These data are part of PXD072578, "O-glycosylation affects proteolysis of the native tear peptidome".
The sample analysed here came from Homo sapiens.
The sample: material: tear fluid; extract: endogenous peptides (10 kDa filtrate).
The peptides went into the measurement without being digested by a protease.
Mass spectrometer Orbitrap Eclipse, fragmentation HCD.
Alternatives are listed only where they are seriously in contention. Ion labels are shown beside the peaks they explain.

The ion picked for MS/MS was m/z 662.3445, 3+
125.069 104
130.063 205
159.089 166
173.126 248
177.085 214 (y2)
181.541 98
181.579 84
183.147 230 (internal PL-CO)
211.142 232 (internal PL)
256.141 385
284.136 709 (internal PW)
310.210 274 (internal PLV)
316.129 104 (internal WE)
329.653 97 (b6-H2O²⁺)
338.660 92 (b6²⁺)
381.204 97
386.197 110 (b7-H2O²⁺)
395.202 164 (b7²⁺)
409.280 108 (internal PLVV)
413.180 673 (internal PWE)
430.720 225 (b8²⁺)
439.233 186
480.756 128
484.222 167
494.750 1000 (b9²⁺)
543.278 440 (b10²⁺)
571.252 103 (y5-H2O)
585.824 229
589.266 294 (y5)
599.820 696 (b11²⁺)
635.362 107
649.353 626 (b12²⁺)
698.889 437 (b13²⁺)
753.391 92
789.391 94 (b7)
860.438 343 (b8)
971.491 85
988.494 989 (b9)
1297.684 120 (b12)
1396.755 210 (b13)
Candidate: HVQHSSLAQPLVVPWEAS
Confidence: 0.99
Not ruled out: none close
Calculated monoisotopic mass: 1984.0167 Da | Share of listed intensity explained: 78% | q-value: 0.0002 | Protein match: Zinc-alpha-2-glycoprotein (AZGP1, P25311) | Position in protein: 281-298 | Species: Homo sapiens | Stretches of unproven order: H1-S6, P14-E16, A17-S18